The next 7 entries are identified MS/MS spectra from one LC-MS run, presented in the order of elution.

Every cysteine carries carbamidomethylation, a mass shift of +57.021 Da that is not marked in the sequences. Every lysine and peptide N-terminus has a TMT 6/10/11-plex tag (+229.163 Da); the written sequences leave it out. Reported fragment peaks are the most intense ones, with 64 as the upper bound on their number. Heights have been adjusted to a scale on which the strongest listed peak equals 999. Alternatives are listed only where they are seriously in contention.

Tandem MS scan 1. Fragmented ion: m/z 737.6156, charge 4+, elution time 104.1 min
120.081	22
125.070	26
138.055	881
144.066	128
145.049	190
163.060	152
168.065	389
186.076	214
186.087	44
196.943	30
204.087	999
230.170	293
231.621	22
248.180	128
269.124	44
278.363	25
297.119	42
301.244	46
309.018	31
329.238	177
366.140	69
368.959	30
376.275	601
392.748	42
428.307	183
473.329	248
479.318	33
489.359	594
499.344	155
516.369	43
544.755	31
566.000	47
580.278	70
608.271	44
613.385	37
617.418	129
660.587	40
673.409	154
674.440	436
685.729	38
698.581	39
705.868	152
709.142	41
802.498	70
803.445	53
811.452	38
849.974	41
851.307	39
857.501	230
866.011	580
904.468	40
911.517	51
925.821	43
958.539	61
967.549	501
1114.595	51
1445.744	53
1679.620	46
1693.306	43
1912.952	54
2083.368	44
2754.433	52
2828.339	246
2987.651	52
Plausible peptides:
#1 VVAN[Glycan:HexNAc2Hex5]GTGTQGQLK [strong, 90%]
Chemical formula: C115[13C]8H209N21[15N]2O58
Assignments:
120.081	22	unknown
125.070	26	unknown
138.055	881	HexNAc fragment oxonium
144.066	128	HexNAc fragment oxonium
145.049	190	unknown
163.060	152	unknown
168.065	389	HexNAc-2H2O oxonium
186.076	214	HexNAc-H2O oxonium
186.087	44	internal AN
196.943	30	unknown
204.087	999	HexNAc oxonium
230.170	293	tag ion
231.621	22	unknown
248.180	128	unknown
269.124	44	unknown
278.363	25	unknown
297.119	42	unknown
301.244	46	a1
309.018	31	unknown
329.238	177	b1
366.140	69	HexHexNAc oxonium
368.959	30	unknown
376.275	601	y1
392.748	42	unknown
428.307	183	b2
473.329	248	unknown
479.318	33	unknown
489.359	594	y2
499.344	155	b3
516.369	43	unknown
544.755	31	unknown
566.000	47	unknown
580.278	70	unknown
608.271	44	unknown
613.385	37	b4
617.418	129	y3
660.587	40	unknown
673.409	154	unknown
674.440	436	y4
685.729	38	unknown
698.581	39	unknown
705.868	152	unknown
709.142	41	unknown
802.498	70	y5
803.445	53	unknown
811.452	38	b7-NH3
849.974	41	unknown
851.307	39	unknown
857.501	230	unknown
866.011	580	Y0^2
904.468	40	unknown
911.517	51	b8-H2O
925.821	43	unknown
958.539	61	unknown
967.549	501	Y1^2
1114.595	51	b10
1445.744	53	unknown
1679.620	46	unknown
1693.306	43	unknown
1912.952	54	unknown
2083.368	44	unknown
2754.433	52	unknown
2828.339	246	unknown
2987.651	52	unknown

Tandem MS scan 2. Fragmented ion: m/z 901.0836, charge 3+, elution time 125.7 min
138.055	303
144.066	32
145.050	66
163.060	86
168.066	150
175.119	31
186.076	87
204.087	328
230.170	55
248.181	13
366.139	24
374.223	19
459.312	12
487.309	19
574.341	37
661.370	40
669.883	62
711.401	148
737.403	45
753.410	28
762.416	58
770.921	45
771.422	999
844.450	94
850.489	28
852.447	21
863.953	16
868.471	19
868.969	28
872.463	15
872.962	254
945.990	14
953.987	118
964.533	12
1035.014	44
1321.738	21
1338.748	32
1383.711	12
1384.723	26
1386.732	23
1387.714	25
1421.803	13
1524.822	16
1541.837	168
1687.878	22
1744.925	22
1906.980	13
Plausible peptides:
#1 GSLSYLN[Glycan:HexNAc2Hex5Fuc1]VTR [strong, 90%]
Chemical formula: C108[13C]4H186N17[15N]O57
Assignments:
138.055	303	HexNAc fragment oxonium
144.066	32	HexNAc fragment oxonium
145.050	66	unknown
163.060	86	unknown
168.066	150	HexNAc-2H2O oxonium
175.119	31	y1
186.076	87	HexNAc-H2O oxonium
204.087	328	HexNAc oxonium
230.170	55	tag ion
248.181	13	unknown
366.139	24	HexHexNAc oxonium
374.223	19	b2
459.312	12	a3
487.309	19	b3
574.341	37	b4
661.370	40	unknown
669.883	62	Y0^2
711.401	148	unknown
737.403	45	b5
753.410	28	unknown
762.416	58	unknown
770.921	45	unknown
771.422	999	Y1^2
844.450	94	Y1+Fuc^2
850.489	28	b6
852.447	21	unknown
863.953	16	unknown
868.471	19	unknown
868.969	28	unknown
872.463	15	unknown
872.962	254	Y2^2
945.990	14	Y2+Fuc^2
953.987	118	Y3^2
964.533	12	b7
1035.014	44	Y4^2
1321.738	21	unknown
1338.748	32	Y0
1383.711	12	unknown
1384.723	26	unknown
1386.732	23	unknown
1387.714	25	unknown
1421.803	13	unknown
1524.822	16	unknown
1541.837	168	Y1
1687.878	22	unknown
1744.925	22	Y2
1906.980	13	Y3

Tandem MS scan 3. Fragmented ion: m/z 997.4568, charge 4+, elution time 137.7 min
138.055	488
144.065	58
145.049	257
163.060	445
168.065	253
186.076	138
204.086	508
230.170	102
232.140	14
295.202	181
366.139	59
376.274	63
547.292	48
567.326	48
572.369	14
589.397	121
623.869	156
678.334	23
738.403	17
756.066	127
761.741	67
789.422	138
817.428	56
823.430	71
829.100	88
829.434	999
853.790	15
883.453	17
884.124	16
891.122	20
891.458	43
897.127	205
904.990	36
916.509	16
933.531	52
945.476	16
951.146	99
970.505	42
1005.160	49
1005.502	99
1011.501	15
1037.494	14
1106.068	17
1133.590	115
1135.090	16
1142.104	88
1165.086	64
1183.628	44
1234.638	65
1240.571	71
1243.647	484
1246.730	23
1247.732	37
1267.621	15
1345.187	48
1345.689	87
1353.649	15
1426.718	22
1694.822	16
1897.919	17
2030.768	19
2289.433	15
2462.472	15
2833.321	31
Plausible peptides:
#1 N[Glycan:HexNAc2Hex8]MSFVNDLTVTQDGRK picked at isotope +1 [strong, 90%]
Chemical formula: C156[13C]8H271N27[15N]2O81S
Assignments:
138.055	488	HexNAc fragment oxonium
144.065	58	HexNAc fragment oxonium
145.049	257	unknown
163.060	445	unknown
168.065	253	HexNAc-2H2O oxonium
186.076	138	HexNAc-H2O oxonium
204.086	508	HexNAc oxonium
230.170	102	tag ion
232.140	14	unknown
295.202	181	y3^2
366.139	59	HexHexNAc oxonium
376.274	63	y1
547.292	48	unknown
567.326	48	y8^2
572.369	14	y3-NH3
589.397	121	y3
623.869	156	y9^2
678.334	23	unknown
738.403	17	y11^2
756.066	127	unknown
761.741	67	Y0^3
789.422	138	unknown
817.428	56	unknown
823.430	71	unknown
829.100	88	unknown
829.434	999	Y1^3
853.790	15	unknown
883.453	17	unknown
884.124	16	unknown
891.122	20	unknown
891.458	43	unknown
897.127	205	Y2^3
904.990	36	y14^2
916.509	16	y6-NH3
933.531	52	y6
945.476	16	b15-H2O^2
951.146	99	Y3^3
970.505	42	y15^2
1005.160	49	Y4^3
1005.502	99	Y4^3 13C
1011.501	15	unknown
1037.494	14	b7
1106.068	17	unknown
1133.590	115	unknown
1135.090	16	unknown
1142.104	88	Y0^2
1165.086	64	unknown
1183.628	44	unknown
1234.638	65	unknown
1240.571	71	unknown
1243.647	484	Y1^2
1246.730	23	y9
1247.732	37	y9 13C
1267.621	15	unknown
1345.187	48	Y2^2
1345.689	87	Y2^2 13C
1353.649	15	unknown
1426.718	22	unknown
1694.822	16	b13
1897.919	17	unknown
2030.768	19	unknown
2289.433	15	unknown
2462.472	15	unknown
2833.321	31	unknown

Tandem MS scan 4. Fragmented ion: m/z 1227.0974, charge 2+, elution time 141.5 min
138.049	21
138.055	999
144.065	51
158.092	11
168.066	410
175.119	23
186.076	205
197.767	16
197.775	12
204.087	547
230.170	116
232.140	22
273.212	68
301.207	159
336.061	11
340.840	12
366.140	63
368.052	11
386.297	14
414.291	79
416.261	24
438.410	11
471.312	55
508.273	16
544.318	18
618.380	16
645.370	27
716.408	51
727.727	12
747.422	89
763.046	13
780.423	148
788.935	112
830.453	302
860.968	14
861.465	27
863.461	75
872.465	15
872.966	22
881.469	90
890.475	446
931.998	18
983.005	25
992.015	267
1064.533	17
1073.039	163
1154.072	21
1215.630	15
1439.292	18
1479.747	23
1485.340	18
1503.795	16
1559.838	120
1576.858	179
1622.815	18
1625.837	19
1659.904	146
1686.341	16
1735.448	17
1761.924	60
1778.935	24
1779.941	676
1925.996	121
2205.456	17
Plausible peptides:
#1 ALGFEN[Glycan:HexNAc2Hex2Fuc1]ATQALGR [strong, 90%]
Chemical formula: C100[13C]4H170N21[15N]O45
Assignments:
138.049	21	unknown
138.055	999	HexNAc fragment oxonium
144.065	51	HexNAc fragment oxonium
158.092	11	y1-NH3
168.066	410	HexNAc-2H2O oxonium
175.119	23	y1
186.076	205	HexNAc-H2O oxonium
197.767	16	unknown
197.775	12	unknown
204.087	547	HexNAc oxonium
230.170	116	tag ion
232.140	22	y2
273.212	68	a1
301.207	159	b1
336.061	11	unknown
340.840	12	unknown
366.140	63	HexHexNAc oxonium
368.052	11	unknown
386.297	14	a2
414.291	79	b2
416.261	24	y4
438.410	11	unknown
471.312	55	b3
508.273	16	unknown
544.318	18	y5
618.380	16	b4
645.370	27	y6
716.408	51	y7
727.727	12	unknown
747.422	89	b5
763.046	13	unknown
780.423	148	unknown
788.935	112	Y0^2
830.453	302	y8
860.968	14	unknown
861.465	27	b6
863.461	75	unknown
872.465	15	unknown
872.966	22	unknown
881.469	90	unknown
890.475	446	Y1^2
931.998	18	unknown
983.005	25	unknown
992.015	267	Y2^2
1064.533	17	unknown
1073.039	163	Y3^2
1154.072	21	Y4^2
1215.630	15	b10-NH3
1439.292	18	unknown
1479.747	23	unknown
1485.340	18	unknown
1503.795	16	unknown
1559.838	120	unknown
1576.858	179	Y0
1622.815	18	unknown
1625.837	19	unknown
1659.904	146	unknown
1686.341	16	unknown
1735.448	17	unknown
1761.924	60	unknown
1778.935	24	unknown
1779.941	676	Y1
1925.996	121	Y1+Fuc
2205.456	17	unknown

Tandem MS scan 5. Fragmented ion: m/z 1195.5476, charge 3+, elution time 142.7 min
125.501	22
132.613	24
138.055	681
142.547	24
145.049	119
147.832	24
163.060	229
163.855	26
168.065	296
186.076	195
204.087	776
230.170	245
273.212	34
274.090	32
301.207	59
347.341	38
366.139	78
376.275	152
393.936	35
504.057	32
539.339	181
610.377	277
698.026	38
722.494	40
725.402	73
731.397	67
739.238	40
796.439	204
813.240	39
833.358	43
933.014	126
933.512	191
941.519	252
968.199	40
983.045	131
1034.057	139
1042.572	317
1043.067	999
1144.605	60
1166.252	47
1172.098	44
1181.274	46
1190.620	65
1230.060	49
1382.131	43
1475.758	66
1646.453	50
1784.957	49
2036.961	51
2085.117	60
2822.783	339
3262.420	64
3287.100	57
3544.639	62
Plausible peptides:
#1 AGPN[Glycan:HexNAc2Hex8]GTLFVADAYK [strong, 90%]
Chemical formula: C145[13C]8H244N20[15N]2O74
Assignments:
125.501	22	unknown
132.613	24	unknown
138.055	681	HexNAc fragment oxonium
142.547	24	unknown
145.049	119	unknown
147.832	24	unknown
163.060	229	unknown
163.855	26	unknown
168.065	296	HexNAc-2H2O oxonium
186.076	195	HexNAc-H2O oxonium
204.087	776	HexNAc oxonium
230.170	245	tag ion
273.212	34	a1
274.090	32	unknown
301.207	59	b1
347.341	38	unknown
366.139	78	HexHexNAc oxonium
376.275	152	y1
393.936	35	unknown
504.057	32	unknown
539.339	181	y2
610.377	277	y3
698.026	38	unknown
722.494	40	unknown
725.402	73	y4
731.397	67	unknown
739.238	40	unknown
796.439	204	y5
813.240	39	unknown
833.358	43	unknown
933.014	126	unknown
933.512	191	unknown
941.519	252	Y0^2
968.199	40	unknown
983.045	131	unknown
1034.057	139	unknown
1042.572	317	y7
1043.067	999	Y1^2
1144.605	60	Y2^2
1166.252	47	unknown
1172.098	44	unknown
1181.274	46	unknown
1190.620	65	unknown
1230.060	49	unknown
1382.131	43	unknown
1475.758	66	unknown
1646.453	50	unknown
1784.957	49	unknown
2036.961	51	unknown
2085.117	60	Y1
2822.783	339	unknown
3262.420	64	unknown
3287.100	57	unknown
3544.639	62	unknown

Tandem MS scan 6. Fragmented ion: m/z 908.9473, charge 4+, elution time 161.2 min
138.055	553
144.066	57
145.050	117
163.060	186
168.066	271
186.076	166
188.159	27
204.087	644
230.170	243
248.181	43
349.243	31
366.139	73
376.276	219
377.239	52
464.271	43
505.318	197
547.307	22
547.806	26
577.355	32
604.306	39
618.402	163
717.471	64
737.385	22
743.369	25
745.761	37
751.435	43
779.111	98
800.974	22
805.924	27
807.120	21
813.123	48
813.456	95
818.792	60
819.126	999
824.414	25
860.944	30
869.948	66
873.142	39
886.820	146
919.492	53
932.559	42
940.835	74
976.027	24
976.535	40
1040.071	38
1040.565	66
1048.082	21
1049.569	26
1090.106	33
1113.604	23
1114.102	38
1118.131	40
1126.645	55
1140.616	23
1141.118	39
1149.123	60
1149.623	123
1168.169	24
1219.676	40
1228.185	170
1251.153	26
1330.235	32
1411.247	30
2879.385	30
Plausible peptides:
#1 FSLCSIRN[Glycan:HexNAc2Hex6]ISQVLEK picked at isotope +2 [strong, 90%]
Chemical formula: C146[13C]8H258N26[15N]2O68S
Assignments:
138.055	553	HexNAc fragment oxonium
144.066	57	HexNAc fragment oxonium
145.050	117	unknown
163.060	186	unknown
168.066	271	HexNAc-2H2O oxonium
186.076	166	HexNAc-H2O oxonium
188.159	27	unknown
204.087	644	HexNAc oxonium
230.170	243	tag ion
248.181	43	unknown
349.243	31	a1
366.139	73	HexHexNAc oxonium
376.276	219	y1
377.239	52	b1
464.271	43	b2
505.318	197	y2
547.307	22	b7^2
547.806	26	b7^2 13C
577.355	32	b3
604.306	39	unknown
618.402	163	y3
717.471	64	y4
737.385	22	b4
743.369	25	unknown
745.761	37	unknown
751.435	43	Y0^3
779.111	98	unknown
800.974	22	unknown
805.924	27	unknown
807.120	21	unknown
813.123	48	unknown
813.456	95	unknown
818.792	60	unknown
819.126	999	Y1^3
824.414	25	b5
860.944	30	unknown
869.948	66	unknown
873.142	39	unknown
886.820	146	Y2^3
919.492	53	b6-H2O
932.559	42	y6
940.835	74	Y3^3
976.027	24	unknown
976.535	40	unknown
1040.071	38	unknown
1040.565	66	unknown
1048.082	21	unknown
1049.569	26	unknown
1090.106	33	unknown
1113.604	23	unknown
1114.102	38	unknown
1118.131	40	unknown
1126.645	55	Y0^2
1140.616	23	unknown
1141.118	39	unknown
1149.123	60	unknown
1149.623	123	unknown
1168.169	24	unknown
1219.676	40	unknown
1228.185	170	Y1^2
1251.153	26	unknown
1330.235	32	unknown
1411.247	30	unknown
2879.385	30	unknown

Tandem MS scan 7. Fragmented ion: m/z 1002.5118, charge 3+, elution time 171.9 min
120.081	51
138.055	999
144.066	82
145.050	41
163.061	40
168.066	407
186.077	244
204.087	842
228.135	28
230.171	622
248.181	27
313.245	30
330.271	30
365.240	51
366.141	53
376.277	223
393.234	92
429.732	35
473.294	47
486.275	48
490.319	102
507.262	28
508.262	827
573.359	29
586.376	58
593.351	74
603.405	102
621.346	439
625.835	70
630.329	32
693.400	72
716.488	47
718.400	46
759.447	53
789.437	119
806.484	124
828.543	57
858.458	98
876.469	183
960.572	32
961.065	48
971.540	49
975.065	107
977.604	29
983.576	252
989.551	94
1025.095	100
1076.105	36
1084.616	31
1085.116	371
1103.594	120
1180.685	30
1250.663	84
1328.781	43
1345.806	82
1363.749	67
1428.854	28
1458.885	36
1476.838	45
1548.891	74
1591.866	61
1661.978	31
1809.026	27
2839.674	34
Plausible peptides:
#1 YDLPASINFILNK, glycosylated (about 1038 Da of glycan, composition uncertain), taking the precursor as the M+1 isotope peak [strong, 90%]
Assignments:
120.081	51	Imm-F
138.055	999	HexNAc fragment oxonium
144.066	82	HexNAc fragment oxonium
145.050	41	unknown
163.061	40	unknown
168.066	407	HexNAc-2H2O oxonium
186.077	244	HexNAc-H2O oxonium
204.087	842	HexNAc oxonium
228.135	28	internal IN
230.171	622	tag ion
248.181	27	unknown
313.245	30	unknown
330.271	30	unknown
365.240	51	a1
366.141	53	HexHexNAc oxonium
376.277	223	y1
393.234	92	b1
429.732	35	unknown
473.294	47	y2-NH3
486.275	48	unknown
490.319	102	y2
507.262	28	unknown
508.262	827	b2
573.359	29	unknown
586.376	58	y3-NH3
593.351	74	a3
603.405	102	y3
621.346	439	b3
625.835	70	unknown
630.329	32	internal PASINF
693.400	72	unknown
716.488	47	y4
718.400	46	b4
759.447	53	unknown
789.437	119	b5
806.484	124	unknown
828.543	57	unknown
858.458	98	b6-H2O
876.469	183	b6
960.572	32	y6-NH3
961.065	48	unknown
971.540	49	b7-H2O
975.065	107	unknown
977.604	29	y6
983.576	252	Y0^2
989.551	94	b7
1025.095	100	unknown
1076.105	36	unknown
1084.616	31	unknown
1085.116	371	Y1^2
1103.594	120	b8
1180.685	30	unknown
1250.663	84	b9
1328.781	43	y10-NH3
1345.806	82	y10
1363.749	67	b10
1428.854	28	unknown
1458.885	36	y11
1476.838	45	b11
1548.891	74	unknown
1591.866	61	unknown
1661.978	31	unknown
1809.026	27	unknown
2839.674	34	unknown

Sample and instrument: This sample is of Homo sapiens origin. Conditions of this sample: material: lung tissue; clinical group: never-smoker lung adenocarcinoma without EGFR or ALK alteration; extract: tryptic peptides, high-pH reversed-phase fraction, global proteome; fraction: 21. The peptides come from proteins digested with trypsin. Acquisition details: instrument Q Exactive, fragmentation HCD.